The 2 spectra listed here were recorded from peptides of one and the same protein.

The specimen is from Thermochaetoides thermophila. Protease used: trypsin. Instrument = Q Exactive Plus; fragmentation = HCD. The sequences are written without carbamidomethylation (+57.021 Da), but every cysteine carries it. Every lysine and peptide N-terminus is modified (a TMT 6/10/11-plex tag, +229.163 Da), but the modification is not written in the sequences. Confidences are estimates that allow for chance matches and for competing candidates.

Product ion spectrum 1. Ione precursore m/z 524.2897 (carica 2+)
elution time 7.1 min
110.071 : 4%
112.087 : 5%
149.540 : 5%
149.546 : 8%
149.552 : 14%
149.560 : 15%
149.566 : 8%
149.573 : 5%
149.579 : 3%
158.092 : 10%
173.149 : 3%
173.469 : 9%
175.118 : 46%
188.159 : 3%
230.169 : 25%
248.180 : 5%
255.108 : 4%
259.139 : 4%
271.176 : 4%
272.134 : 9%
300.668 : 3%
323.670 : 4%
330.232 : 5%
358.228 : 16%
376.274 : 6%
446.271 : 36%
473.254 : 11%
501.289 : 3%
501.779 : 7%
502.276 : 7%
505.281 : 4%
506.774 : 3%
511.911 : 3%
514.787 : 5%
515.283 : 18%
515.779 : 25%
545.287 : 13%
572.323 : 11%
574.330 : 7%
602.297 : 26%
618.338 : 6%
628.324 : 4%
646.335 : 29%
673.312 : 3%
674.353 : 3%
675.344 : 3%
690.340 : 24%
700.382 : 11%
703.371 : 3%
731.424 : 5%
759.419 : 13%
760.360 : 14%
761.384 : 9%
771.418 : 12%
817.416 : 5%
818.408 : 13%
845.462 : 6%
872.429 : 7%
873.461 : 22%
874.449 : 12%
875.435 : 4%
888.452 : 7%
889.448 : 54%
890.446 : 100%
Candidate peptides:
1. GSGNTLNR (confidence 99%)
Marked peaks: [(175.118, "y1"), (646.335, "b5"), (230.169, "whole tag"), (515.779, "prec-NH3(2+)"), (873.461, "b7"), (515.283, "prec-H2O(2+)"), (759.419, "b6"), (545.287, "b4"), (158.092, "y1-NH3"), (272.134, "y2-NH3"), (761.384, "y7"), (618.338, "a5"), (845.462, "a7"), (112.087, "Imm-R-NH3"), (731.424, "a6"), (628.324, "b5-H2O"), (674.353, "y6")]
Likely interfering peptide: NEVQATR, charge 2, m/z 523.79; its peaks: b2 473.254, b3 572.323, y5 574.330, b4 700.382, y6 703.371, b5 771.418

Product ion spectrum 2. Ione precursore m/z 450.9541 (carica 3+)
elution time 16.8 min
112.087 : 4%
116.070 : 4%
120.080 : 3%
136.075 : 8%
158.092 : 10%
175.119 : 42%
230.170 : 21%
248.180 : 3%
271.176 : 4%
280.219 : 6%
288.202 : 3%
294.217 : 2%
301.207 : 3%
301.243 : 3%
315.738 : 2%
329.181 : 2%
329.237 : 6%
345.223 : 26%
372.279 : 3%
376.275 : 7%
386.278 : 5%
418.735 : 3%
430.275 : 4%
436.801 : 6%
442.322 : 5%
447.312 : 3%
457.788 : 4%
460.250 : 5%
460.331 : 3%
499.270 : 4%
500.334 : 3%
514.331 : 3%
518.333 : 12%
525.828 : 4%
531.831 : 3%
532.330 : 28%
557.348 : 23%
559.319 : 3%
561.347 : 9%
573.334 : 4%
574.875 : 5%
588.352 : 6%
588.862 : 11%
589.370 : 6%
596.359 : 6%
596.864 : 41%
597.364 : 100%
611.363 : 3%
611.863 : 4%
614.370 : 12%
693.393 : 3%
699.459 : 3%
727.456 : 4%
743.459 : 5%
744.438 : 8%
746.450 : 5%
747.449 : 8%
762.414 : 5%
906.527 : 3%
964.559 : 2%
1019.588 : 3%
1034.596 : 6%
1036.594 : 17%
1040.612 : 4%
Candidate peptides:
1. AKLEYLR (confidence 95%)
Marked peaks: [(175.119, "y1"), (532.330, "b5(2+)"), (230.170, "whole tag"), (158.092, "y1-NH3"), (136.075, "Imm-Y"), (386.278, "b3(2+)"), (525.828, "y6(2+)"), (271.176, "y2-NH3"), (112.087, "Imm-R-NH3"), (693.393, "y5"), (301.207, "b1"), (288.202, "y2")]

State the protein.
TAP42-like protein (CTHT_0032550, G0S579, Chaetomium thermophilum).

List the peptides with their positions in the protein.
AKLEYLR (165-171), GSGNTLNR (371-378).

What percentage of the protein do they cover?
They cover 15 of 379 residues (4%).